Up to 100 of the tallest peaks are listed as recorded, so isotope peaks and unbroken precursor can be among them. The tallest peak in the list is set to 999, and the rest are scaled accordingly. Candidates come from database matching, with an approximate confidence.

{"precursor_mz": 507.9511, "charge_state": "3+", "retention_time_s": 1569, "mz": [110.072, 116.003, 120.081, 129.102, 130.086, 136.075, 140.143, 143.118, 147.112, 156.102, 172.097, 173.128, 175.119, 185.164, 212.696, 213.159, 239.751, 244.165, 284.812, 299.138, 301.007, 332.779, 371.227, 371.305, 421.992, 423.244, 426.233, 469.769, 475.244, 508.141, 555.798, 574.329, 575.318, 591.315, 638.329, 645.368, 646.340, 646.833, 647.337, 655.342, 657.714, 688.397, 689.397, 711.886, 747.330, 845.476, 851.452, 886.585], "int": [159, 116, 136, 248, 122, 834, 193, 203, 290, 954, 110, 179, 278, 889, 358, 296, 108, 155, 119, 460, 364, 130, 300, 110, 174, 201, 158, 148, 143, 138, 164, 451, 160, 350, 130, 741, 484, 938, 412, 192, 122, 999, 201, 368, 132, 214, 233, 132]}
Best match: VLQAGDHIINNK[Lactyl]K, good, 85%
PTMs: lactylation on K12; Calculated monoisotopic mass: 1520.8311 Da; Backbone bonds with an ion: 8 of 12; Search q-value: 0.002; Observed mass: 1520.831 Da
Identified fragments:
* 110.072 = immonium H
* 129.102 = y1-18
* 130.086 = y1-17
* 147.112 = y1
* 185.164 = a2
* 213.159 = b2
* 469.769 = y7^2
* 555.798 = y9^2
* 575.318 = y4
* 591.315 = y10^2
* 646.340 = y11-18^2
* 646.833 = y11-17^2
* 647.337 = y11-17^2 13C
* 655.342 = y11^2
* 688.397 = y5
* 689.397 = y5 13C
* 711.886 = y12^2

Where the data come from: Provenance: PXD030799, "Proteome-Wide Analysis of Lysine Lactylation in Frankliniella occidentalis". The sample was prepared from Frankliniella sp. BIOUG14947-G11. Sample details: material: whole insect; extract: anti-lactyllysine immunoaffinity enrichment. The proteins had been digested by trypsin. How were the spectra acquired? On Q Exactive HF, using HCD.